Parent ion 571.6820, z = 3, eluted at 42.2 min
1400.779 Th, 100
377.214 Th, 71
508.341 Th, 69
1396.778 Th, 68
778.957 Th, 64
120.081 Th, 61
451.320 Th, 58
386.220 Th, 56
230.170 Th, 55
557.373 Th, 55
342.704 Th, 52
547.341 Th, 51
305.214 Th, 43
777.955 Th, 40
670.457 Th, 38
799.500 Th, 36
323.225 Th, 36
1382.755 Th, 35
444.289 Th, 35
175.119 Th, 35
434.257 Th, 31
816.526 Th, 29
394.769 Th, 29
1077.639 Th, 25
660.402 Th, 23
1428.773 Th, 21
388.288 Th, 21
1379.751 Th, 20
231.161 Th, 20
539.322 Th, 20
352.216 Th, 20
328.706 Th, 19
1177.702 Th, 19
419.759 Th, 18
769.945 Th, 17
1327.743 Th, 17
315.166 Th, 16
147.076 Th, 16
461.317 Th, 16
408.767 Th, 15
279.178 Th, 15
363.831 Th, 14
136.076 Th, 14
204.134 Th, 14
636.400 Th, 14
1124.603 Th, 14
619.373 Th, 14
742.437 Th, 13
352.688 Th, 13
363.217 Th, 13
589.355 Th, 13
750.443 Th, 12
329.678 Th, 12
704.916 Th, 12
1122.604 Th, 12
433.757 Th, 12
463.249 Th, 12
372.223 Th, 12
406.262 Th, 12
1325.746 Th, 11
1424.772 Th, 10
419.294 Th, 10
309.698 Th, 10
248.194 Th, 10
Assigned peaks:
120.081 immonium F
231.161 b1^2
305.214 intact tag
408.767 b4^2
451.320 y1
461.317 b1
508.341 y2
539.322 b6^2
557.373 b2-NH3
619.373 y3-NH3
636.400 y3
670.457 b3-NH3
750.443 y4
799.500 b4-NH3
816.526 b4
1077.639 b6
1122.604 y7-NH3
Shortlist:
  (+304.21)-RLLEFNQGK(+304.21) [firm, 99%]
Molecular formula: C65[13C]14H131N17[15N]4O20 | Mass error: +0.7 ppm | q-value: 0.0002 | Source protein: Glycine--tRNA ligase (Gars1, Q5I0G4) | Organism: Rattus norvegicus | Residues the ladder does not order: L2-E4

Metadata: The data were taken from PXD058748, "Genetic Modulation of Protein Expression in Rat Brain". Sample from Rattus norvegicus. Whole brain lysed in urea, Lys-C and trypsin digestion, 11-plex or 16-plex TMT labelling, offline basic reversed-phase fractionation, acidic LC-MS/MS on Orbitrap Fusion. Sample conditions: material: whole brain. The proteins were cleaved with trypsin. Instrument and fragmentation method: Orbitrap Fusion, HCD.